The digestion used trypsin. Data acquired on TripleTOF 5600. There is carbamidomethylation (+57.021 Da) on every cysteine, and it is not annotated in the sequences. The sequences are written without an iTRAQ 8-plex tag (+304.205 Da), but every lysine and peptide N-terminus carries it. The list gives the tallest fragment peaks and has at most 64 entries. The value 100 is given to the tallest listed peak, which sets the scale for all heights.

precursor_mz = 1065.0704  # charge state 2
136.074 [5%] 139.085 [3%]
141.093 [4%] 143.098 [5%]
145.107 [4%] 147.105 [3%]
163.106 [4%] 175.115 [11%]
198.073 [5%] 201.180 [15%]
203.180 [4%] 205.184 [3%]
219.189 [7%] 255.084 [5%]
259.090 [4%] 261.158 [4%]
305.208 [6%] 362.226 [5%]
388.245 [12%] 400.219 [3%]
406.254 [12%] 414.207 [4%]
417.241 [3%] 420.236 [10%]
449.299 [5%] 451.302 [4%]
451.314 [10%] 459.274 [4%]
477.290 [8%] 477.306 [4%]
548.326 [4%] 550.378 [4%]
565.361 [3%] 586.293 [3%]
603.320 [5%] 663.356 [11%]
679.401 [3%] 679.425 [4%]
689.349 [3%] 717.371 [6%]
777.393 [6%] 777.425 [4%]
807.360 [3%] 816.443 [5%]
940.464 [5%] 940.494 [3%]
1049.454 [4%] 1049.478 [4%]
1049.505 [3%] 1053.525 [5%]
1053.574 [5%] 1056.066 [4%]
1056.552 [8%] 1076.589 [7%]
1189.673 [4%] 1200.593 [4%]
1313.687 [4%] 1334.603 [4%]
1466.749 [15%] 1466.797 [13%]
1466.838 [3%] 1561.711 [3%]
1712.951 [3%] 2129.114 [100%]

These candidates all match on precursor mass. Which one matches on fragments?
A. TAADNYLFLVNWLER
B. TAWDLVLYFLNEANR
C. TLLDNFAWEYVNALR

A, peptide TAADNYLFLVNWLER. Matched b and y ions per candidate: 14 for A, 3 for B and 1 for C.

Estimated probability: 99%
Identified fragments: [(136.074, "Imm-Y"), (175.115, "y1"), (305.208, "intact tag"), (400.219, "y3-NH3"), (406.254, "b1"), (414.207, "int NWL"), (417.241, "y3"), (449.299, "a2"), (459.274, "b2-H2O"), (477.290, "b2"), (548.326, "b3"), (586.293, "y4-NH3"), (603.320, "y4"), (663.356, "b4"), (717.371, "y5"), (777.393, "b5"), (816.443, "y6"), (940.464, "b6"), (1053.525, "b7"), (1056.066, "prec-H2O 2+"), (1056.552, "prec-NH3 2+"), (1076.589, "y8"), (1189.673, "y9"), (1200.593, "b8"), (1313.687, "b9"), (1466.797, "y11"), (2129.114, "prec")]